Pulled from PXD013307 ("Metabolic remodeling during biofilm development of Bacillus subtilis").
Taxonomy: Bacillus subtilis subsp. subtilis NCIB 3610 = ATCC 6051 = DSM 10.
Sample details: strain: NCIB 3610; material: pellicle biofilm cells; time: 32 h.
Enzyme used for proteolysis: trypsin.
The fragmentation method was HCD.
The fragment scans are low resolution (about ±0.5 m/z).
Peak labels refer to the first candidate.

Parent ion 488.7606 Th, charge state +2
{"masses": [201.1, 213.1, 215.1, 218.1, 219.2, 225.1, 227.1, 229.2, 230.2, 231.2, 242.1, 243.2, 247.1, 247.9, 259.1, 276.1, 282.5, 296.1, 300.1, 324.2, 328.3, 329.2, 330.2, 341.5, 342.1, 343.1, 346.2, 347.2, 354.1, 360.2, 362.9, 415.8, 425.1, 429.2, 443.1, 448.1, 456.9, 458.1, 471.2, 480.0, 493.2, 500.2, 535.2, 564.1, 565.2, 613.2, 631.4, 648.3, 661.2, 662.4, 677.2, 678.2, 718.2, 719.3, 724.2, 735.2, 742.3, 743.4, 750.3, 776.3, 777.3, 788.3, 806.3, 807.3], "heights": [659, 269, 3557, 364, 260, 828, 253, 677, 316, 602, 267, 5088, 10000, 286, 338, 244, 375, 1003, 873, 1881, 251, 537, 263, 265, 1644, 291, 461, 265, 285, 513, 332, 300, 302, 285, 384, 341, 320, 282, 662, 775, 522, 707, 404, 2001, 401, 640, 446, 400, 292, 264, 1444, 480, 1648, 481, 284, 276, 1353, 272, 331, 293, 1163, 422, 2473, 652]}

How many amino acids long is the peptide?
Its length is 9 residues.

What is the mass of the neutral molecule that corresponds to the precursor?
Applying (m/z − 1.00728) × 2 yields 975.507 Da.

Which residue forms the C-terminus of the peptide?
K = lysine.

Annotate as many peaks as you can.
218.1 = y2+ +AK; 346.2 = y3+ +Q; 493.2 = y4+ +M[Oxidation]; 247.1 = y4++; 564.1 = y5+ +A; 677.2 = y6+ +I; 806.3 = y7+ +E; 300.1 = b3+ +AVE; 788.3 = y7-H2O+; 613.2 = b6-H2O+; 742.3 = b7-NH3+; 565.2 = y5+ isotope; 678.2 = y6+ isotope; 743.4 = b7-NH3+ isotope; 807.3 = y7+ isotope

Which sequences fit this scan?
1. AVEIAM[Oxidation]QAK (very strong, 99%)